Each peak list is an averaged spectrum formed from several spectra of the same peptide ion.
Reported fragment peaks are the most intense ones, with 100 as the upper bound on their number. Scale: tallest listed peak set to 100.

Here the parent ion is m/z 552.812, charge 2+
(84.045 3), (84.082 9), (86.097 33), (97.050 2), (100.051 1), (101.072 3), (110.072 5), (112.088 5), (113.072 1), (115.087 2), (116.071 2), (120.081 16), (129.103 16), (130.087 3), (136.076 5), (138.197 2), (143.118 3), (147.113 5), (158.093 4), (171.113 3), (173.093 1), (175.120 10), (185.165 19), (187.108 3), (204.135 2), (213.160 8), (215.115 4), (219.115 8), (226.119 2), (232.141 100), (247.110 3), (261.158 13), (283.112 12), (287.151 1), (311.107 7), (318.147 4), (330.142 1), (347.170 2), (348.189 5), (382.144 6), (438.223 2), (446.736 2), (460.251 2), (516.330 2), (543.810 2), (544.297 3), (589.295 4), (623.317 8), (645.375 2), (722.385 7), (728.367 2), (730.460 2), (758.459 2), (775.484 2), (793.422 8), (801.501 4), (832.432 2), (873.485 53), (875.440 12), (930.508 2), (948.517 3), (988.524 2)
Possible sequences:
* VIFREIDGR (99%)
PTMs: none; Calculated mass: 1103.6087 Da; Intensity explained: 67%; From protein: Large ribosomal subunit assembly factor BipA (bipA, P0DTT0); Taxon: Escherichia coli; Order not shown by the fragments: V1-I2, F3-R4
Fragment ions: 175.120 y1, 232.141 y2, 347.170 y3, 460.251 y4, 589.295 y5, 446.736 y7 2+, 213.160 b2, 516.330 b4, 645.375 b5, 758.459 b6, 873.485 b7, 930.508 b8, 158.093 y1-NH3, 215.115 y2-NH3, 330.142 y3-NH3, 728.367 y6-NH3, 875.440 y7-NH3, 438.223 y7-NH3 2+, 988.524 y8-NH3, 185.165 a2, 730.460 a6, 543.810 p-H2O 2+, 544.297 p-NH3 2+, 261.158 int. IF, 84.045 Imm-E-H2O, 86.097 Imm-L/I, 112.088 Imm-R-NH3, 120.081 Imm-F

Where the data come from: Taxon: Escherichia coli. Note that fragmentation was by HCD.